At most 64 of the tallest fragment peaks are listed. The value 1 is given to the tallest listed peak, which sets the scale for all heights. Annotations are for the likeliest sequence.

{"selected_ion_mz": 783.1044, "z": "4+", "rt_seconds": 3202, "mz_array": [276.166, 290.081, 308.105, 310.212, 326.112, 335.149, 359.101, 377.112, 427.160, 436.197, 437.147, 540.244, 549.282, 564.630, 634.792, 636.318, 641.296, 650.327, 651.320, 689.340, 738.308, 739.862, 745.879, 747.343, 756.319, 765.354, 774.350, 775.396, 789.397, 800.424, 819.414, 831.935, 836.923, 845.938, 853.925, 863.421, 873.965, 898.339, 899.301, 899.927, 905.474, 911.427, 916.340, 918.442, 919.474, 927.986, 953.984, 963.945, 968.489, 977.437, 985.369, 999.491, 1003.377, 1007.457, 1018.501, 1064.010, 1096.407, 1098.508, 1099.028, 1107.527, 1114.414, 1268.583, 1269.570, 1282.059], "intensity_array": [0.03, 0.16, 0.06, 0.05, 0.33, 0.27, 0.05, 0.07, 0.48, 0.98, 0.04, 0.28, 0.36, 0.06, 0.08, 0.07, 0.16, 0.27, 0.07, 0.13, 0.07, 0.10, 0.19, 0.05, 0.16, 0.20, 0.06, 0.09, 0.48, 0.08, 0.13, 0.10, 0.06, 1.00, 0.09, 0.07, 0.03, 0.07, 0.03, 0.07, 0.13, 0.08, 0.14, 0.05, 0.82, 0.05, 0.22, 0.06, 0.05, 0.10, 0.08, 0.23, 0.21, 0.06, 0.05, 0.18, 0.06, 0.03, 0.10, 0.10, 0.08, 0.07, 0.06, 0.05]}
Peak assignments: 335.149: y2 +C(cam)R; 436.197: y3 +T; 549.282: y4 +L; 650.327: y5 +T; 765.354: y6 +D; 916.340: y7 +C(triox); 1003.377: y8 +S; 1268.583: b10; 634.792: b10 2+; 739.862: b12 2+ +PL; 789.397: b13 2+ +V; 845.938: b14 2+ +L; 919.474: b15 2+ +F; 999.491: b16 2+ +C(cam); 1064.010: b17 2+ +E; 1107.527: b18 2+ +S; 747.343: y6-H2O; 898.339: y7-H2O; 985.369: y8-H2O; 1114.414: y9-H2O; 1282.059: b21-H2O 2+; 290.081: C(cam)E internal; 308.105: FC(cam) internal; 310.212: PLV internal; 359.101: C(cam)ES-H2O internal; 377.112: C(cam)ES internal; 437.147: FC(cam)E internal
Match: TVYC(cam)NVHKHEPLVLFC(cam)ESC(triox)DTLTC(cam)R (prob. 0.90)
Modified residues: carbamidomethylation on C4, carbamidomethylation on C16, trioxidation on C19 and carbamidomethylation on C24
Formula: C131H205N37O44S4
Calculated monoisotopic mass: 3128.3824 Da
Precursor mass error: +1.9 ppm
Share of listed intensity explained: 61%
Bond coverage: 13 of 24
Measured neutral mass: 3128.388 Da

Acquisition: The sample was sourced from Homo sapiens. Digestion of the proteins employed trypsin. Instrument = Q Exactive; fragmentation = HCD.